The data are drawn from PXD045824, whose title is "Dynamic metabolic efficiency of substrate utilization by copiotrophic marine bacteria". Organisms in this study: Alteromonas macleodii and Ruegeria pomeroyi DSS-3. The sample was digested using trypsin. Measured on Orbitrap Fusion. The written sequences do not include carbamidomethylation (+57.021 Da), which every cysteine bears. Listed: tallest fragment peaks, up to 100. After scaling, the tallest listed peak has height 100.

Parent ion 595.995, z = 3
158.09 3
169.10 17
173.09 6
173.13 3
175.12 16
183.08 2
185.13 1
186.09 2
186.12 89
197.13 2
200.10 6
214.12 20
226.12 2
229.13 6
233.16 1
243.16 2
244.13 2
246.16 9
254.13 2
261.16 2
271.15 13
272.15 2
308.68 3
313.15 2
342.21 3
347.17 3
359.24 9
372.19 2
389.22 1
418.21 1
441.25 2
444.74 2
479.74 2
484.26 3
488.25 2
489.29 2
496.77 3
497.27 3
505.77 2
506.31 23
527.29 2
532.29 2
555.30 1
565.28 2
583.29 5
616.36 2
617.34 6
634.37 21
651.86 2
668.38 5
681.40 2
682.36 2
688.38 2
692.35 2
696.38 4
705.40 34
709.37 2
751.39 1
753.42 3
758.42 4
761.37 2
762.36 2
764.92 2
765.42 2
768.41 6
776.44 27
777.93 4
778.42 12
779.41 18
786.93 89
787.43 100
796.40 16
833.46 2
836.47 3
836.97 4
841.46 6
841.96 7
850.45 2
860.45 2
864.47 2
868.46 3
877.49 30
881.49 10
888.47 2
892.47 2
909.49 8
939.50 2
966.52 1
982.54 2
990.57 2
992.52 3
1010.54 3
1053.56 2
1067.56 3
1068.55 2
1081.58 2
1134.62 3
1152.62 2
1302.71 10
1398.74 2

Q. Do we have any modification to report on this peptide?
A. No, none to report.

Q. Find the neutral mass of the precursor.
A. Neutral mass: 1784.963 Da; formula: (m/z − 1.00728) × 3.

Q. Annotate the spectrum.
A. y1 175.12 | y2 246.16 | y3 359.24 | y4 506.31 | y5 634.37 | y6 705.40 | y7 776.44 | y8 877.49 | y9 990.57 | y11 1134.62 | y13 1302.71 | y13^2 651.86 | y15^2 758.42 | y16^2 786.93 | y17^2 836.47 | b2 214.12 | b5 484.26 | b8 709.37 | b9 796.40 | b10 909.49 | b11 1010.54 | b11^2 505.77 | b12 1081.58 | b13 1152.62 | y1-NH3 158.09 | y2-NH3 229.13 | y3-NH3 342.21 | y4-NH3 489.29 | y5-NH3 617.34 | y6-NH3 688.38 | y8-NH3 860.45 | y16-H2O^2 777.93 | y16-NH3^2 778.42 | b8-NH3 692.35 | b10-NH3 892.47 | b11-H2O 992.52 | b11-H2O^2 496.77 | b12-H2O^2 532.29 | a2 186.12 | a9 768.41 | a10 881.49 | a11 982.54 | int. PA 169.10 | int. TA 173.09 | int. LA 185.13 | int. AQ 200.10 | int. PAG 226.12 | int. FL-CO 233.16 | int. TAA 244.13 | int. FL 261.16 | int. GGR 271.15 | int. PAGS 313.15 | int. AQF 347.17 | int. TAAQ 372.19 | int. QFL 389.22 | int. AAQF 418.21 | int. PAGSIT 527.29 | b11-H2O^2+i 497.27 | y16^2+i 787.43 | y17^2+i 836.97

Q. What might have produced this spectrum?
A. NVGGRPAGSITAAQFLAR [99%]

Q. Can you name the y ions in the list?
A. y1, y2, y3, y4, y5, y6, y7, y8, y9, y11, y13, y15, y16 and y17.

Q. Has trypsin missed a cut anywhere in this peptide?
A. No.

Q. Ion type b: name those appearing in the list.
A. b2, b5, b8, b9, b10, b11, b12 and b13.